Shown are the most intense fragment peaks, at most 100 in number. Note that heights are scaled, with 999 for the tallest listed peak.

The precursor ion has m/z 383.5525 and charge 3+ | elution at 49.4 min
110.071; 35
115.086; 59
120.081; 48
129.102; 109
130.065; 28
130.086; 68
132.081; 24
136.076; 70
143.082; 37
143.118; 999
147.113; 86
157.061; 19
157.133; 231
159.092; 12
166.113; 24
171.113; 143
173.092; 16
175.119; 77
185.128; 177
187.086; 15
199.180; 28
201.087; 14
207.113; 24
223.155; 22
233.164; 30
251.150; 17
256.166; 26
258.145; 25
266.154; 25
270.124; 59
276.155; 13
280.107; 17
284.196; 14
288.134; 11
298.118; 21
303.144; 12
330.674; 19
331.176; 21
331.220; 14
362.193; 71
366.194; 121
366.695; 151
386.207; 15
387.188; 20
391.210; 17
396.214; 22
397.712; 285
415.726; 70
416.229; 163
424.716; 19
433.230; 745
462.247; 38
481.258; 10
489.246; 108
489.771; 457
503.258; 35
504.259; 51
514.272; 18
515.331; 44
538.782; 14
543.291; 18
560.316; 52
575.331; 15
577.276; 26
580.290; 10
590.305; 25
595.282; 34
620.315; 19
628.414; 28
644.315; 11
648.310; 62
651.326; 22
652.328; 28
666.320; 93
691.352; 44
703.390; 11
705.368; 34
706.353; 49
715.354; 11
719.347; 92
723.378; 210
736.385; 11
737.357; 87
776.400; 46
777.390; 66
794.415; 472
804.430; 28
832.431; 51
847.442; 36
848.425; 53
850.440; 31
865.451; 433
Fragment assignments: {"147.113": "y_1 +K", "276.155": "y_2 +E", "560.316": "y_4 +RQ", "723.378": "y_5 +Y", "362.193": "y_5^2", "794.415": "y_6 +A", "397.712": "y_6^2", "865.451": "y_7 +A", "433.230": "y_7^2", "489.771": "y_8^2 +I", "171.113": "b_2 +GI", "284.196": "b_3 +I", "129.102": "y_1-18", "130.086": "y_1-17", "258.145": "y_2-18", "386.207": "y_3-18", "387.188": "y_3-17", "543.291": "y_4-17", "705.368": "y_5-18", "706.353": "y_5-17", "776.400": "y_6-18", "777.390": "y_6-17", "847.442": "y_7-18", "848.425": "y_7-17", "424.716": "y_7-17^2", "481.258": "y_8-17^2", "143.118": "a_2", "115.086": "internal-AA-28", "143.082": "internal-AA", "157.133": "internal-IA-28", "185.128": "internal-IA", "256.166": "internal-IAA", "391.210": "internal-AYR", "462.247": "internal-AAYR", "577.276": "internal-YRQE", "136.076": "immonium Y"}
Candidates:
#1 GIIAAYRQEK | confident
Elemental formula: C51H85N15O15; Theoretical neutral mass: 1147.6350 Da; Precursor mass error: +0.6 ppm; Bonds covered: 7 of 9; From protein: Orotidine 5'-phosphate decarboxylase (pyrF, C0D4A9); Residues: 268-277; Precursor neutral mass: 1147.636 Da; Order not fixed by the main ion series: G1-I2, R7-Q8

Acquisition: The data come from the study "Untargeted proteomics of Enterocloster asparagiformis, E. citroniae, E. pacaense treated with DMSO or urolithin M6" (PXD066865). Sample details: material: cell lysate; treatment: vehicle (DMSO); time: 4 h. The protease here was trypsin. Mass spectrometer used: Orbitrap Fusion.